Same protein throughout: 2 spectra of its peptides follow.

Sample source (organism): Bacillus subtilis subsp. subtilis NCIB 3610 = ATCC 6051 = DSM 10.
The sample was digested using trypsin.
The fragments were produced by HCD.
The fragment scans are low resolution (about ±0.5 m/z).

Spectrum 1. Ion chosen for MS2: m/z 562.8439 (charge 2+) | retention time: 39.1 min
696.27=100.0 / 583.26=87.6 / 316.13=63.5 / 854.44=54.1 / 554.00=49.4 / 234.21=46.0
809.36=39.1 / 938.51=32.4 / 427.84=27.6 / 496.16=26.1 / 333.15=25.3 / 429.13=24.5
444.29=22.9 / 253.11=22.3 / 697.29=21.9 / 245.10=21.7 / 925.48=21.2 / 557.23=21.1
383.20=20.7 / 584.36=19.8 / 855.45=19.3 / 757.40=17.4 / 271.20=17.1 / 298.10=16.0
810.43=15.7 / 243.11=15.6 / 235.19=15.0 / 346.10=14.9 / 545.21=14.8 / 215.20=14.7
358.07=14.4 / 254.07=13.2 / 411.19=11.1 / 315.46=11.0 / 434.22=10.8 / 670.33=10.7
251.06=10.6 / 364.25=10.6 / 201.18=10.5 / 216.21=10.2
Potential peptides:
  QAAPSLIVVAR 99%
Annotated peaks:
a3+: 243.11
b3-H2O+: 253.11
b3+: 271.20
y8++: 427.84
y4+: 444.29
parent-H2O++: 554.00
y5+: 557.23
y6+: 670.33
y7+: 757.40
y8+: 854.44
y8+ iso1: 855.45
y9+: 925.48

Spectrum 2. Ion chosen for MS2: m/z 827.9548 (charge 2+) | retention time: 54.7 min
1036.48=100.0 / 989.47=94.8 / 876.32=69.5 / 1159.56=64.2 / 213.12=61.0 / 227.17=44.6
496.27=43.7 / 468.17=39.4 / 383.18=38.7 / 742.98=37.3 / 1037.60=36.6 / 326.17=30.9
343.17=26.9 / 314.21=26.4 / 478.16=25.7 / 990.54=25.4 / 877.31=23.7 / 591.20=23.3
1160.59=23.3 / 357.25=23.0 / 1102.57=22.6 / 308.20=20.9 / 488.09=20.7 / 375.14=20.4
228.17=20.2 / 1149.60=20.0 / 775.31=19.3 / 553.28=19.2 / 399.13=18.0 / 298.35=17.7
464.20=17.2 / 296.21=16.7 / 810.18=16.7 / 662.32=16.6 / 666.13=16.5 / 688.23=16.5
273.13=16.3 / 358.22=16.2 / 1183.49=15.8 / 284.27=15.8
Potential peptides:
  GLPDLGIITSAEIAER 99%
Annotated peaks:
y3+: 375.14
b4+: 383.18
b5-H2O+: 478.16
y4+: 488.09
b5+: 496.27
b6+: 553.28
y6+: 688.23
y14++: 742.98
y7+: 775.31
y8+: 876.32
y8+ iso1: 877.31
y9+: 989.47
y9+ iso1: 990.54
y10+: 1102.57
b12-H2O+: 1149.60
y11+: 1159.56
y11+ iso1: 1160.59

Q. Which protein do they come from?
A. 2-methylisocitrate lyase (mmgF, P54528).

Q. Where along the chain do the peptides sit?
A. GLPDLGIITSAEIAER (62-77), QAAPSLIVVAR (152-162).

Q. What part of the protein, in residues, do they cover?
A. The peptides include 27 of the 301 residues of the protein (9%).